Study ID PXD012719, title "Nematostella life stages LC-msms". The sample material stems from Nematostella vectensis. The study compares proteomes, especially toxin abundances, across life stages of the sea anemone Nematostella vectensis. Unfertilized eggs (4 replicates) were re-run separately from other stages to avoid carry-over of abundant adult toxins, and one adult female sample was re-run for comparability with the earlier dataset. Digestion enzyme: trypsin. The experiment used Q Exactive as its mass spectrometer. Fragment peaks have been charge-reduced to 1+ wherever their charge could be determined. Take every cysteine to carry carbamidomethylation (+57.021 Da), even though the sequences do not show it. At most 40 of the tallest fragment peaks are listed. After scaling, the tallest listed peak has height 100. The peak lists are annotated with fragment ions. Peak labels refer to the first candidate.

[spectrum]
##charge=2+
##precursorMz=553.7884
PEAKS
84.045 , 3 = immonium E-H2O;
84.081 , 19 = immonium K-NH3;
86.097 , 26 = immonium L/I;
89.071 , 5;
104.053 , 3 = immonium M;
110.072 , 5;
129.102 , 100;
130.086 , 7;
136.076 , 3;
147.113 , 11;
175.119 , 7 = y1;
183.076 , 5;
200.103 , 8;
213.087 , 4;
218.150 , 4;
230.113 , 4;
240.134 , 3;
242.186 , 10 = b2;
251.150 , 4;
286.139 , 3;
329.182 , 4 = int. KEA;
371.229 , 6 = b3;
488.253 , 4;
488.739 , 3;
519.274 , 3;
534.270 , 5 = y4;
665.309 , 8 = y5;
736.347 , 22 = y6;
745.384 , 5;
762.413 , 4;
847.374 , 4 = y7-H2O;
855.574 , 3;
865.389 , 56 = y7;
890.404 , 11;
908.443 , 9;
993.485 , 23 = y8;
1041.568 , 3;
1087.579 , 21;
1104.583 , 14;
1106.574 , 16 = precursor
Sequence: LKEAMEVMR, probability 0.99
Formula: C46H83N13O14S2; Calculated monoisotopic mass: 1105.5624 Da; Matched intensity: 46%; Backbone bonds with an ion: 6 of 8; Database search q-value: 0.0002; Neutral mass: 1105.562 Da; Residues the ladder does not order: E6-M8